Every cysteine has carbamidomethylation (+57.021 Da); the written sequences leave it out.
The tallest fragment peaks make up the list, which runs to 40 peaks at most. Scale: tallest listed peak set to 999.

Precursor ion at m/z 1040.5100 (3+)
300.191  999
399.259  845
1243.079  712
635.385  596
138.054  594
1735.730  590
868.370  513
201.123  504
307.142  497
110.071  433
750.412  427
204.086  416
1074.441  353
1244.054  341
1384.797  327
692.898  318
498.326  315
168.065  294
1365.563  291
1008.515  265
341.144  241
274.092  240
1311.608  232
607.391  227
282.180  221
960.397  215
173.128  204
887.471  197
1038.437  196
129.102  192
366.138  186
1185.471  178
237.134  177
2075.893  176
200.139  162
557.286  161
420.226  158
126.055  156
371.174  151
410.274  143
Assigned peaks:
imm H: 110.071
y1-H2O: 129.102
a2: 173.128
internal-AK: 200.139
b2: 201.123
internal-VH: 237.134
b3-H2O: 282.180
b3: 300.191
y2: 307.142
internal-PGAD: 341.144
internal-PCL: 371.174
b4: 399.259
internal-PLAK: 410.274
y3: 420.226
b5: 498.326
y4: 557.286
a6: 607.391
b6: 635.385
b14++: 692.898
y14++: 868.370
y8: 960.397
y18++: 1038.437
y9: 1074.441
y10-NH3: 1185.471
y22++: 1243.079
y23++: 1311.608
y11: 1365.563
b14: 1384.797
y14: 1735.730
Interpretation: SLVVVHPLAKPGADPCLYQNGGCEHICK (prob. 0.90)
Error: -2.2 ppm; Explained intensity: 76%; Bond coverage: 13 of 27; Neutral mass: 3118.508 Da; Residues whose order the peaks leave open: S1-L2, P7-K10, P11-D14, P15-L17, Y18-Q19, G21-E24, C27-K28

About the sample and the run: The sample derives from Homo sapiens. The sample: material: urine; clinical group: healthy; extract: protein fraction (ultrafiltration retentate, digested); fraction: fraction 7-9; method: LC-MS/MS, Q Exactive. Spectra were acquired by HCD fragmentation.